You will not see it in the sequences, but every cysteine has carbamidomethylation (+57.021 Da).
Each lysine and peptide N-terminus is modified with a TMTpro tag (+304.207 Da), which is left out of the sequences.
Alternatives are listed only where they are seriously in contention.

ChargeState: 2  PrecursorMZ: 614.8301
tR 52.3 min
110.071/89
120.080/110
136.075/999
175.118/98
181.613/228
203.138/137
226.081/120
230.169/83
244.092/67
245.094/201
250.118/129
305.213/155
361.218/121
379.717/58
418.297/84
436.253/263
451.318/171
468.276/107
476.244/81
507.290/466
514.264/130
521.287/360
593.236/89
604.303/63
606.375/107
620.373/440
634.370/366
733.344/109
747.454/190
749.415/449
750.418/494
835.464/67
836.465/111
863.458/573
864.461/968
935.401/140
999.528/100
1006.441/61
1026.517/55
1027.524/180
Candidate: MALENYLA - very strong, 99%
Calculated monoisotopic mass: 1227.6494 Da
Mass error: -3.1 ppm
Intensity explained: 41%
Cleavages seen: 6 of 7
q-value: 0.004
Source protein: Amyloid beta precursor like protein 2 (APLP2, Q06481)
Location: 470-477
Species: Homo sapiens
Specificity: one end was not made by the enzyme
Stretches of unproven order: L7-A8
Peaks accounted for:
203.138  y2
436.253  b1
507.290  b2
620.373  b3
749.415  b4
863.458  b5
1026.517  b6
835.464  a5
136.075  imm(Y)
305.213  whole tag

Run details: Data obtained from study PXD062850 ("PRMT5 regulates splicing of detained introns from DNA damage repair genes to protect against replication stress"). In terms of species, the sample is from Homo sapiens. Experimental condition: material: Merkel cell carcinoma cells. Proteins were digested with trypsin. Precursors were fragmented using HCD; instrument: Orbitrap Eclipse.